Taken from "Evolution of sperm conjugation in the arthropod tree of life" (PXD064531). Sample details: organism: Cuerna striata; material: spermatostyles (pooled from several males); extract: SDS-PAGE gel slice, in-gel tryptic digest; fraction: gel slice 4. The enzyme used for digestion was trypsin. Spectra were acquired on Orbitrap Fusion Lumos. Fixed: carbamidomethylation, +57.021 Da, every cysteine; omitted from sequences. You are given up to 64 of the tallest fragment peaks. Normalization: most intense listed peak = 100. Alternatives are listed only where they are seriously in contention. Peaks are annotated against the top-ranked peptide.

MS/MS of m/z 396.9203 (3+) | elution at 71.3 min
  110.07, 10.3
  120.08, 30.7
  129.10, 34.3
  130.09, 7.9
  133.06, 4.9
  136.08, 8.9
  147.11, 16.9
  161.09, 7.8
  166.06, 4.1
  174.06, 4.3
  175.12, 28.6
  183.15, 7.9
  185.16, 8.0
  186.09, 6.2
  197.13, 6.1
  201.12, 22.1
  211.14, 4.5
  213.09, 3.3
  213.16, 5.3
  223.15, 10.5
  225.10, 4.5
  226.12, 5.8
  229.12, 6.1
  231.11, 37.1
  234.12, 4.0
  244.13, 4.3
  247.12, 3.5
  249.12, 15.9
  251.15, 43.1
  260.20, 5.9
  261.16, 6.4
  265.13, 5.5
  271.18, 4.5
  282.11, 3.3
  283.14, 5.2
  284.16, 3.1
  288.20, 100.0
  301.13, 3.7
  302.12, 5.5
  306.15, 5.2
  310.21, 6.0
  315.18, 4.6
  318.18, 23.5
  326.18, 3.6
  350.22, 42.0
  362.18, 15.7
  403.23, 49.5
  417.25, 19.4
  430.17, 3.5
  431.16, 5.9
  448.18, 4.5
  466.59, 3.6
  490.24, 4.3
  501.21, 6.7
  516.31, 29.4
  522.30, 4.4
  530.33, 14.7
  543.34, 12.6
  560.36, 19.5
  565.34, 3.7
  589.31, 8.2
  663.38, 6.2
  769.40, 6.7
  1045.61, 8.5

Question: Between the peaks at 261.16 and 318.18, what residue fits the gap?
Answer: Taking the difference yields 57.02, in agreement with glycine (G), residue mass 57.02.

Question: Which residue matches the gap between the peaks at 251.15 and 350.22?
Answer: The match is valine (V): gap 99.07, residue mass 99.07.

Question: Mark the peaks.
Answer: y1 +K = 147.11, y2 +N = 261.16, y3 +G = 318.18, y4 +V = 417.25, y5 +L = 530.33, b2 +IH = 251.15, b3 +V = 350.22, b5 +PI = 560.36, y1-H2O = 129.10, y1-NH3 = 130.09, y2-NH3 = 244.13, a2 = 223.15, int VPI = 310.21, immonium H = 110.07

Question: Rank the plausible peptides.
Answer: {"IHVPIVLVGNK": "confident"}

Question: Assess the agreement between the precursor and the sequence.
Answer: Computed m/z 396.9203, giving 0.0 ppm error.